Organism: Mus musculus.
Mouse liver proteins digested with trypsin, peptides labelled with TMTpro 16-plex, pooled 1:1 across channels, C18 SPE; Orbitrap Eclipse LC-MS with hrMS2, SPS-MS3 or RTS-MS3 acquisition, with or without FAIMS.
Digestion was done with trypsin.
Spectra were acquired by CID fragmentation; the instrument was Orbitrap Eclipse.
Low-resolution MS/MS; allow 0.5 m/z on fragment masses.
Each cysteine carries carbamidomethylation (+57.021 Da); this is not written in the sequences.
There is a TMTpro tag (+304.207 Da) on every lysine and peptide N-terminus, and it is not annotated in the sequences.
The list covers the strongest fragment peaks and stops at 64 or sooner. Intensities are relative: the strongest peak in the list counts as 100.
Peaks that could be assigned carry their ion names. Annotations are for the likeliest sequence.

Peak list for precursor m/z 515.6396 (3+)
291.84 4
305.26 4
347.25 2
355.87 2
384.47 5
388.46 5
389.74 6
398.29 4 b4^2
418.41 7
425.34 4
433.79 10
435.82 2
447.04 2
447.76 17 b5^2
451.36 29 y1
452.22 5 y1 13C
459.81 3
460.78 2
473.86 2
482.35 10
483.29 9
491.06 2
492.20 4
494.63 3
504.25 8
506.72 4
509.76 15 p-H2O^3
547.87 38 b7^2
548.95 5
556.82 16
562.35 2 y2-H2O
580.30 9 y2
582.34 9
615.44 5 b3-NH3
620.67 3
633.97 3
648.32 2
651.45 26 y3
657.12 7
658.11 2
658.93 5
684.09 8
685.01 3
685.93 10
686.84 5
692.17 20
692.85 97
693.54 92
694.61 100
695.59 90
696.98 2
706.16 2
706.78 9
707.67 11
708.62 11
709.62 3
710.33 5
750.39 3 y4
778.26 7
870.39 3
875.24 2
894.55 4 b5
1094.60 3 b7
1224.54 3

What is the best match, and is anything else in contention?
RGNYVAEK
P(correct): 0.95
Close rivals: none found

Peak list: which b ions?
b4, b5 and b7.

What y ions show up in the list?
y1, y2, y3 and y4.

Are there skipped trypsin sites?
Missed cleavages: 1; C-terminal to R1.

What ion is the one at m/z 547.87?
m/z 547.87 is assigned as b7^2, that is, the first 7 residues (RGNYVAE), charge 2+.